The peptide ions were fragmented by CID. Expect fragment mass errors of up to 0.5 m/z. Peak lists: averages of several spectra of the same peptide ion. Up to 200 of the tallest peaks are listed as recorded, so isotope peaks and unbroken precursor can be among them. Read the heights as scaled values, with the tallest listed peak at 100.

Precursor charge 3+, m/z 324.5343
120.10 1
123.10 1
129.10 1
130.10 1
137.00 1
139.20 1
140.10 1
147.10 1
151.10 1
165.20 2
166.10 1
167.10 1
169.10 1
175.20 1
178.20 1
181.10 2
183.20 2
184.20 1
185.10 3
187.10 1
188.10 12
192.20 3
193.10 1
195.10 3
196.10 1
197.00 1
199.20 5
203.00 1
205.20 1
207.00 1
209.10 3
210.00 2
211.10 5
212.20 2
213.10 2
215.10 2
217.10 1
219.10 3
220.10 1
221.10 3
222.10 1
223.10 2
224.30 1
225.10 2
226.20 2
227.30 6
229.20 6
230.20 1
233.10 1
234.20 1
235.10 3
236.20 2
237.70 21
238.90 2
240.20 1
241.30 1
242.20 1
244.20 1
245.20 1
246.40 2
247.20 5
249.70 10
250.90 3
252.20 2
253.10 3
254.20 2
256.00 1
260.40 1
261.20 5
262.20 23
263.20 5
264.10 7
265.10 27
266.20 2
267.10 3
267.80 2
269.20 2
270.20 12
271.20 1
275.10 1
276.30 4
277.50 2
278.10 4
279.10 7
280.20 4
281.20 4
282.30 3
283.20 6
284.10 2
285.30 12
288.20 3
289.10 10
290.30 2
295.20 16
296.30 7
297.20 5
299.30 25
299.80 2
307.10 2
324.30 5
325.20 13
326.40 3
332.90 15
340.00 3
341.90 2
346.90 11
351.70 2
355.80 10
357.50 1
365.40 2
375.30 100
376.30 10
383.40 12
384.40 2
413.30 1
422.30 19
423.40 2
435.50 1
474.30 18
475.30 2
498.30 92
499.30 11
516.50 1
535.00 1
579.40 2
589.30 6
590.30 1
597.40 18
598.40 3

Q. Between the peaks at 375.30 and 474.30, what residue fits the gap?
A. Gap of 99.00 observed, consistent with residue mass 99.07 for valine (V).

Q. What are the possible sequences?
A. RLLDVLDK [99%]

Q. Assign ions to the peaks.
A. 262.20 [y2+], 375.30 [y3+], 188.10 [y3++], 474.30 [y4+], 237.70 [y4++], 589.30 [y5+], 295.20 [y5++], 351.70 [y6++], 270.20 [b2+], 383.40 [b3+], 498.30 [b4+], 249.70 [b4++], 597.40 [b5+], 299.30 [b5++], 355.80 [b6++], 252.20 [b2-H2O+], 346.90 [b6-H2O++], 376.30 [y3+ isotope], 384.40 [b3+ isotope], 475.30 [y4+ isotope], 499.30 [b4+ isotope], 590.30 [y5+ isotope], 598.40 [b5+ isotope]

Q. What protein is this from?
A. Disulfide-bond oxidoreductase YghU (yghU, Q46845), residues 185 to 192.